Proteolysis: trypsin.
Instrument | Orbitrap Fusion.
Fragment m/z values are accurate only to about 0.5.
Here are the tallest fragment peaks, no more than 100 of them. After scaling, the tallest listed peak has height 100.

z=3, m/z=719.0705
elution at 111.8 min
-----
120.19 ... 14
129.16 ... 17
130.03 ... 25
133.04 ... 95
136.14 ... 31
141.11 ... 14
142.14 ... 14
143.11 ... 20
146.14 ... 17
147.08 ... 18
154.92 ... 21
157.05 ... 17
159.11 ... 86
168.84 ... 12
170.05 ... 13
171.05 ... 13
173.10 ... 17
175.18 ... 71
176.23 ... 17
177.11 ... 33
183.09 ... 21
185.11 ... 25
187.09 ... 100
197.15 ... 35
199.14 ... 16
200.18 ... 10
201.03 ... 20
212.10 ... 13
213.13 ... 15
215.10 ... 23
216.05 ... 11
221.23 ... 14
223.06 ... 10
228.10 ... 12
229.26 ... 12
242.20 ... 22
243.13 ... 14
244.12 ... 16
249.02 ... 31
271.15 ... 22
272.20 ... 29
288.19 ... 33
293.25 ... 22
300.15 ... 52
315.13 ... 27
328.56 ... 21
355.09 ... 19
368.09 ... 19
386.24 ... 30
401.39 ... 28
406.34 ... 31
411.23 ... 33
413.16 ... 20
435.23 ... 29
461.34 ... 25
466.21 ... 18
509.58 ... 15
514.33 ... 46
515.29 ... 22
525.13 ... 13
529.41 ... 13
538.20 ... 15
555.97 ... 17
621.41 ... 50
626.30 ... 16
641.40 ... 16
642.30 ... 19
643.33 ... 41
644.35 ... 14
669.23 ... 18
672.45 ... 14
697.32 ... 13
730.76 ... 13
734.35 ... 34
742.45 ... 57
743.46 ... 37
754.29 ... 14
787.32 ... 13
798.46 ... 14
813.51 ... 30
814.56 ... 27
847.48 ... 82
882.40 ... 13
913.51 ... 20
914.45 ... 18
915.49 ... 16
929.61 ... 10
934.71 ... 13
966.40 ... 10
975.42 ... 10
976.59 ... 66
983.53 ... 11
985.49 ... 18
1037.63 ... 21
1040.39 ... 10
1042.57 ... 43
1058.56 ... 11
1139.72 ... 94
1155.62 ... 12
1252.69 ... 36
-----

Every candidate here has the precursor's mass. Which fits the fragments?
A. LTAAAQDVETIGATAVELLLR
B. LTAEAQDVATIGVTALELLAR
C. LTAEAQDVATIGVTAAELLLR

The peptide is LTAAAQDVETIGATAVELLLR (A).

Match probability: 0.99
Annotated peaks:
  175.18 y1 +R
  288.19 y2 +L
  401.39 y3 +L
  514.33 y4 +L
  643.33 y5 +E
  742.45 y6 +V
  813.51 y7 +A
  985.49 y9 +AT
  1042.57 y10 +G
  1155.62 y11 +I
  215.10 b2 +LT
  621.41 b13²⁺
  934.71 b19²⁺
  157.05 y1-H2O
  271.15 y2-NH3
  882.40 b9-NH3
  187.09 a2
  644.35 y5 iso1